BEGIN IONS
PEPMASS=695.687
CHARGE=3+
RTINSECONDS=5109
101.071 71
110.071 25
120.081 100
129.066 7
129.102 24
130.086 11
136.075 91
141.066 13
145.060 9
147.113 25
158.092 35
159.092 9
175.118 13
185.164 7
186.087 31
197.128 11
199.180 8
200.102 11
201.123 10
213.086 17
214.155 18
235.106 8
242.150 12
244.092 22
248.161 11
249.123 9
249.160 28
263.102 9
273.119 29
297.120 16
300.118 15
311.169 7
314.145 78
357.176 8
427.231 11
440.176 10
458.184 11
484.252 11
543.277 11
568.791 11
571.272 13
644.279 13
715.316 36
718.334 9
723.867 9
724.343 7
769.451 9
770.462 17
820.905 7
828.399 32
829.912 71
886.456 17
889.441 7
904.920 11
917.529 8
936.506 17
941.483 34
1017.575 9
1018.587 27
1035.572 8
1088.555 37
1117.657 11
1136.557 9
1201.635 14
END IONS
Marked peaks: [(147.113, "y1 +K"), (484.252, "y4 +HEA"), (644.279, "y5 +C(cam)"), (715.316, "y6 +A"), (828.399, "y7 +L"), (941.483, "y8 +L"), (1088.555, "y9 +F"), (1201.635, "y10 +L"), (723.867, "y13++ +SSA"), (829.912, "y15++ +PD"), (886.456, "y16++ +L"), (186.087, "b2 +NA"), (314.145, "b3 +Q"), (427.231, "b4 +L"), (129.102, "y1-H2O"), (130.086, "y1-NH3"), (201.123, "y2-NH3"), (820.905, "y15-H2O++"), (297.120, "b3-NH3"), (158.092, "a2"), (200.102, "internal-AQ"), (213.086, "internal-PD"), (214.155, "internal-QL-CO"), (242.150, "internal-QL"), (300.118, "internal-PDS"), (458.184, "internal-PDSSA"), (571.272, "internal-PDSSAL"), (101.071, "immonium Q"), (110.071, "immonium H"), (120.081, "immonium F")]
Interpretation: NAQLPDSSALFLLAC(cam)HEAK [0.99]
Mods: carbamidomethylation on C15 | Monoisotopic mass: 2084.0361 Da | Share of listed intensity explained: 63% | Cleavages seen: 12 of 18 | Observed mass: 2084.039 Da

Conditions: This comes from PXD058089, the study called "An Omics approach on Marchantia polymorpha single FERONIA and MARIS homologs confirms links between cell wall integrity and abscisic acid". Sample: Marchantia polymorpha. Conditions of this sample: run type: fraction series; material: thallus with rhizoids; pooled conditions: Tak-1, Tak-2, Mpfer-1, Mpmri-1; extract: strong cation exchange fractionation; fraction: SCX fraction 8. Proteolysis: trypsin. Fragmentation by HCD; spectra measured on Q Exactive Plus.